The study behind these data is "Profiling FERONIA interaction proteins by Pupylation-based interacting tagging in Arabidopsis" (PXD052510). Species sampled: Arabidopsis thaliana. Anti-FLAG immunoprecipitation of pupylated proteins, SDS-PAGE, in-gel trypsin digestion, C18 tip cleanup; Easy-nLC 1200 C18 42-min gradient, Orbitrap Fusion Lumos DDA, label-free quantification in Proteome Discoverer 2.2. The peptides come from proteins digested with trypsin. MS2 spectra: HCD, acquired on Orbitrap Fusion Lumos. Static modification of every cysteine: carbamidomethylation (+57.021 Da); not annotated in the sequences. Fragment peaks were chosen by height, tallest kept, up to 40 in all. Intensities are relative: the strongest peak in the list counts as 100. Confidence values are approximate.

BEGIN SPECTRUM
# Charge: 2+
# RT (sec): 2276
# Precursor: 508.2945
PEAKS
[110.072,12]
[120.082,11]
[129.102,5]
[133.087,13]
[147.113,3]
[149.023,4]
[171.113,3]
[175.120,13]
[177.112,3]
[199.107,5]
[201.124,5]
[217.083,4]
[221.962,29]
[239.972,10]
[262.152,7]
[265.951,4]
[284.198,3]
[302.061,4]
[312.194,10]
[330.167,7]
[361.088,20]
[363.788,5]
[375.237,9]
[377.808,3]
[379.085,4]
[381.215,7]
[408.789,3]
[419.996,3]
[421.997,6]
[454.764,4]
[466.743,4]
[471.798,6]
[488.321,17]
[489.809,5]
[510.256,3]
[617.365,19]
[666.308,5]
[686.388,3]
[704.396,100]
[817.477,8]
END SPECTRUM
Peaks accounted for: y1 +R (175.120), y2 +S (262.152), y3 +I (375.237), y4 +I (488.321), y5 +E (617.365), y6 +S (704.396), y7 +I (817.477), b2 +[Formyl]-GL (199.107), b3 +I (312.194), y6-H2O (686.388), b4-H2O (381.215), b5-H2O (510.256), a2 (171.113), a3 (284.198), int. IS (201.124), int. SE (217.083), int. ISE (330.167)
Best hit: [Formyl]-GLISEIISR
Reliability: 0.90
Chemical formula: C44H78N12O15 | Theoretical neutral mass: 1014.5710 Da | Intensity explained: 58% | Bond coverage: 7 of 8 | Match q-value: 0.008 | Order not shown by the fragments: G1-L2